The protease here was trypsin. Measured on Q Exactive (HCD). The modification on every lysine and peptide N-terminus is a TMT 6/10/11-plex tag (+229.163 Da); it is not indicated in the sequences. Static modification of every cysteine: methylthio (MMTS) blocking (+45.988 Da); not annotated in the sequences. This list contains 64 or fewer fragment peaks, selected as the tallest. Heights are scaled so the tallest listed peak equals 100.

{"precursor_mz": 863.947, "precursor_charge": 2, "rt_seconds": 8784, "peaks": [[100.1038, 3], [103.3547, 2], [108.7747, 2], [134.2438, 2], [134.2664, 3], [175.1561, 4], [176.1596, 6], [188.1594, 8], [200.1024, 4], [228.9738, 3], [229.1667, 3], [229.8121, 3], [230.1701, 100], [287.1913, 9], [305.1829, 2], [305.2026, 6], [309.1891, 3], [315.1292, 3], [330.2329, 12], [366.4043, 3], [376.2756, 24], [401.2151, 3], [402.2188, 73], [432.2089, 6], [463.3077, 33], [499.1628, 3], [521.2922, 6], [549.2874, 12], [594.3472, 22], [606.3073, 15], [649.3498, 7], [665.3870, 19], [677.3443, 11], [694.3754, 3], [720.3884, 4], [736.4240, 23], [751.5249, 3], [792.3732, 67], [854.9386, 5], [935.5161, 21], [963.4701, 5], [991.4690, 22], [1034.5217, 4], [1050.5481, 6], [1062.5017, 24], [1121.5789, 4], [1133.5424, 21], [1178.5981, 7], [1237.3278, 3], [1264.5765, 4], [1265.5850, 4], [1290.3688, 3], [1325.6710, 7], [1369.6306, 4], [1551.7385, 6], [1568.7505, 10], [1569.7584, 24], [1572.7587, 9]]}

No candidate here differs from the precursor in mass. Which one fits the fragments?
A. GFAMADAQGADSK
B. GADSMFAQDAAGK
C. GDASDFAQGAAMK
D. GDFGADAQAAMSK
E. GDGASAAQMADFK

D

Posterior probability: 99%
Assigned peaks: {"y1 +K": 376.2756, "y2 +S": 463.3077, "y3 +M": 594.3472, "y4 +A": 665.3870, "y5 +A": 736.4240, "y7 +AQ": 935.5161, "y8 +D": 1050.5481, "y9 +A": 1121.5789, "y10 +G": 1178.5981, "y11 +F": 1325.6710, "b1 +G": 287.1913, "b2 +D": 402.2188, "b3 +F": 549.2874, "b4 +G": 606.3073, "b5 +A": 677.3443, "b6 +D": 792.3732, "b8 +AQ": 991.4690, "b9 +A": 1062.5017, "b10 +A": 1133.5424, "b11 +M": 1264.5765, "a3": 521.2922, "a5": 649.3498, "a8": 963.4701, "prec-H2O^2": 854.9386, "int. AQ": 200.1024, "int. DAQ": 315.1292, "whole tag": 230.1701, "b11 iso1": 1265.5850}